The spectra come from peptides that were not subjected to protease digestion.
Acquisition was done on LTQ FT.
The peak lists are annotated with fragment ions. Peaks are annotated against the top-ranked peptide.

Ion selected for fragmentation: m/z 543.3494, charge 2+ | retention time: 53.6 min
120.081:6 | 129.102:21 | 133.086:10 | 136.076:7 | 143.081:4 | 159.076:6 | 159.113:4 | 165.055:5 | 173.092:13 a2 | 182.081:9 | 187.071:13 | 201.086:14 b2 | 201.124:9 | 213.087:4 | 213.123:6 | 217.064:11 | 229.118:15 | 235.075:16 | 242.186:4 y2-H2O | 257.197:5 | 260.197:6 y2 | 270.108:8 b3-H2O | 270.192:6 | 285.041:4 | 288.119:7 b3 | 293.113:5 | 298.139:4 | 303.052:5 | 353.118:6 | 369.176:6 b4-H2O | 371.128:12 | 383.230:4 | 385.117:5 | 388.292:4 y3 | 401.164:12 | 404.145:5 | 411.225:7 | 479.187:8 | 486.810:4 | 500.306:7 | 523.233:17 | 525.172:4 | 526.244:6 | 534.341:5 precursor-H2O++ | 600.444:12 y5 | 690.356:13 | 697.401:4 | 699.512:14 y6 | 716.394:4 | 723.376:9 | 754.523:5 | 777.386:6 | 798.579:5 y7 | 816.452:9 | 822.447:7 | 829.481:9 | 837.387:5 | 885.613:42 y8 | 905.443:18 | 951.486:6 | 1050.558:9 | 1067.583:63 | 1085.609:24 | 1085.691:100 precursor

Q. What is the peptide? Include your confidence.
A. AESVVVIKKL, 0.99

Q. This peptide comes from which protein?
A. AP-3 complex subunit beta-1 (AP3B1, O00203), residues 459 to 468 (other genes whose proteins hold it: 1).